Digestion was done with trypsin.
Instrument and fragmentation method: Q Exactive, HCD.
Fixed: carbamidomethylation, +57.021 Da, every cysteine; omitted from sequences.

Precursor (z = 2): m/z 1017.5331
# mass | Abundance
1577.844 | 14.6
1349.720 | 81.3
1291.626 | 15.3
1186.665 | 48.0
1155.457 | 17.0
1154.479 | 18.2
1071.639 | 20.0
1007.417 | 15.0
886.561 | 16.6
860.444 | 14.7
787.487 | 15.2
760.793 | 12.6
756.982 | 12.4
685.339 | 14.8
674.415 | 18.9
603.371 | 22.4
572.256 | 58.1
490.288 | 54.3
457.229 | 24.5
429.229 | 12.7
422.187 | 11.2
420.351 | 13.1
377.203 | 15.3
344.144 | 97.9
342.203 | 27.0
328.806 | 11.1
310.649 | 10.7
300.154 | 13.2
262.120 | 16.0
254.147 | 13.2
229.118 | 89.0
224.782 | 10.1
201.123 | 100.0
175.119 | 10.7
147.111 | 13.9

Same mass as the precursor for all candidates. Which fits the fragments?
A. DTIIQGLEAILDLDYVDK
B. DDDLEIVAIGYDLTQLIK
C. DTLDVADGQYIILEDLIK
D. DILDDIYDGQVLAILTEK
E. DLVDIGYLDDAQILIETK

Choose D, DILDDIYDGQVLAILTEK. Matching b and y ions: 1 for A, 1 for B, 1 for C, 16 for D and 5 for E.

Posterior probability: 0.99
Fragment annotation: y1 (147.111) | a2 (201.123) | b2 (229.118) | b3 (342.203) | internal-LDD (344.144) | y3 (377.203) | b4 (457.229) | y4 (490.288) | b5 (572.256) | y5 (603.371) | y6 (674.415) | b6 (685.339) | y7 (787.487) | y8 (886.561) | y10 (1071.639) | y11 (1186.665) | y12 (1349.720) | y14 (1577.844)